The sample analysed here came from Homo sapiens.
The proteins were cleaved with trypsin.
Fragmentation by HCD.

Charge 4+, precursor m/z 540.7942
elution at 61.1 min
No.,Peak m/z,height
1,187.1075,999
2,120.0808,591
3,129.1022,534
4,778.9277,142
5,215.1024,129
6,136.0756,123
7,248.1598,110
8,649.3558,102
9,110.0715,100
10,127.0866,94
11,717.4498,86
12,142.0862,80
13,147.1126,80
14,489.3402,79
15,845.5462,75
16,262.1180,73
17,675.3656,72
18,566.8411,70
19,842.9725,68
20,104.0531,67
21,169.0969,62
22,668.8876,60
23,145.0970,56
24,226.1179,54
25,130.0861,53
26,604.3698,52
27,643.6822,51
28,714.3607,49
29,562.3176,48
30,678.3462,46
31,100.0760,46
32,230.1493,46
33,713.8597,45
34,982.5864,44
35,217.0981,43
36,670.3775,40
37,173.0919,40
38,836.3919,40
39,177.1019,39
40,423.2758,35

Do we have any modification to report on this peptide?
No reportable modification.

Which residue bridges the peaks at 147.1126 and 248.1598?
The peaks are 101.0472 apart, matching threonine (T) with residue mass 101.0477.

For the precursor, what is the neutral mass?
The value is 2159.148 Da, the product of (m/z − 1.00728) and 4.

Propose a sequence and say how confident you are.
DVFNKGYGFGMVKIDLKTK
Conf.: almost certain, 99%

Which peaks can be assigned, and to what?
104.05 imm M, 120.08 imm F, 129.10 y1-H2O+, 130.09 y1-NH3+, 136.08 imm Y, 147.11 y1+, 187.11 a2+, 215.10 b2+, 230.15 y2-H2O+, 248.16 y2+, 262.12 int FN, 423.28 y7++, 489.34 y4+, 562.32 y15+++, 566.84 y10++, 604.37 y5+, 649.36 y17+++, 668.89 y12++, 717.45 y6+, 778.93 y14++, 842.97 y15++, 845.55 y7+

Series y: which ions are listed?
y1, y2, y4, y5, y6, y7, y10, y12, y14, y15 and y17.

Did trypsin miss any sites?
3; cleavage was missed after K5, K13 and K17.